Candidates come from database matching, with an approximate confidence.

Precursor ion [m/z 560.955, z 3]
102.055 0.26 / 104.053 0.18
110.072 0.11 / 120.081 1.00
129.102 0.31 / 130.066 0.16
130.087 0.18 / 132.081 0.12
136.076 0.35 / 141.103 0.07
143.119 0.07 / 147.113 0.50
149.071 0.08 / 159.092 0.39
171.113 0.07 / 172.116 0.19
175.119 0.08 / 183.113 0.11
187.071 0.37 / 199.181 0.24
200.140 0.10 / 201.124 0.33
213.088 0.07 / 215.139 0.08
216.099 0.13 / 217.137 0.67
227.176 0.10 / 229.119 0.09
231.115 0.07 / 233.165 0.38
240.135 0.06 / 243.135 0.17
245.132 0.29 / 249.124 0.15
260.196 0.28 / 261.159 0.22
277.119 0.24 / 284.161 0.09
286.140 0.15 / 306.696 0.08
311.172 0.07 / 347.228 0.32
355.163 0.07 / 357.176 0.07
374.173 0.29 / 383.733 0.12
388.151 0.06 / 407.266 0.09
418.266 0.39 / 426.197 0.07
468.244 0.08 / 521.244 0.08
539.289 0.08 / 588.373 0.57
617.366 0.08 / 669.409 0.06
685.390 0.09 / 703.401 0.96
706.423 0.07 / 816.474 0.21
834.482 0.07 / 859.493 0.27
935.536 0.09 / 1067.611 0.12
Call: MLEFETNIDGLASIK (99%)
PTMs: none; Elemental formula: C74H121N17O25S; Theoretical neutral mass: 1679.8440 Da; Matched intensity: 63%; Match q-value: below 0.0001; Organism: Bacillus subtilis
Fragment assignments:
147.113,y1
260.196,y2
347.228,y3
418.266,y4
588.373,y6
703.401,y7
816.474,y8
245.132,b2
374.173,b3
521.244,b4
129.102,y1-H2O
130.087,y1-NH3
201.124,y4-NH3^2
685.390,y7-H2O
217.137,a2
143.119,GL-CO internal
171.113,GL internal
215.139,LE-CO internal
216.099,TN internal
229.119,ID internal
243.135,LE internal
249.124,EF-CO internal
277.119,EF internal
286.140,IDG internal
357.176,DGLA internal
102.055,imm E
104.053,imm M
120.081,imm F

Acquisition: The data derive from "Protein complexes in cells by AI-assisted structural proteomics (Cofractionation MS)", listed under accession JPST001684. This sample is of Bacillus subtilis subsp. subtilis str. 168 origin. Recorded for this sample: strain: 168. Protein cleavage by trypsin. Recorded on Q Exactive.